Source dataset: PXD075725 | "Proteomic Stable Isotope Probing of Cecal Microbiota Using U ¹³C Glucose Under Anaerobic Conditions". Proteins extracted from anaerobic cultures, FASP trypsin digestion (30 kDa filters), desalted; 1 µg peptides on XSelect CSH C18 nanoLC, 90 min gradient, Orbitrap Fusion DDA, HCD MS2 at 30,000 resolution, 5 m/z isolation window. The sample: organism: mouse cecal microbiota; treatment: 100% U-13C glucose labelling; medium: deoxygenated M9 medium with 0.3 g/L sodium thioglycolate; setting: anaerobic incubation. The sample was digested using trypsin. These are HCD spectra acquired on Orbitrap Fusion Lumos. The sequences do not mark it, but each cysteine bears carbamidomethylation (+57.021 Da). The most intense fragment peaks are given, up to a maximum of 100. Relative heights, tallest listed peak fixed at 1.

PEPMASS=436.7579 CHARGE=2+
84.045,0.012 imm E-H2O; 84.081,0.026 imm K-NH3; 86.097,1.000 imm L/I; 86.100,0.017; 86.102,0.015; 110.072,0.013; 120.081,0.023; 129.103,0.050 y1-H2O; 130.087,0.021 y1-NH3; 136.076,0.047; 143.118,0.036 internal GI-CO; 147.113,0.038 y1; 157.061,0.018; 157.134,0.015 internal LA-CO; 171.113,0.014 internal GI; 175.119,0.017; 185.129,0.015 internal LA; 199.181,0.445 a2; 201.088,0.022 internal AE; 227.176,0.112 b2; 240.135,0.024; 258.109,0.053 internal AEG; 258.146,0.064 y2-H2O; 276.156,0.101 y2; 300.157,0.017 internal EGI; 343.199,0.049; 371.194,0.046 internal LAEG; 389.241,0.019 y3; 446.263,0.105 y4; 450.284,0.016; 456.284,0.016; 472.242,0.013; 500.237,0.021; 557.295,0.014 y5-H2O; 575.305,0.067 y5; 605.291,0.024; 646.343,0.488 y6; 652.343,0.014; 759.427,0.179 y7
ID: ILAEGIEK
Reliability: 99%
Mods: none
Chemical formula: C39H69N9O13
Error: -0.3 ppm
Explained intensity: 90%
Bond coverage: 7 of 7
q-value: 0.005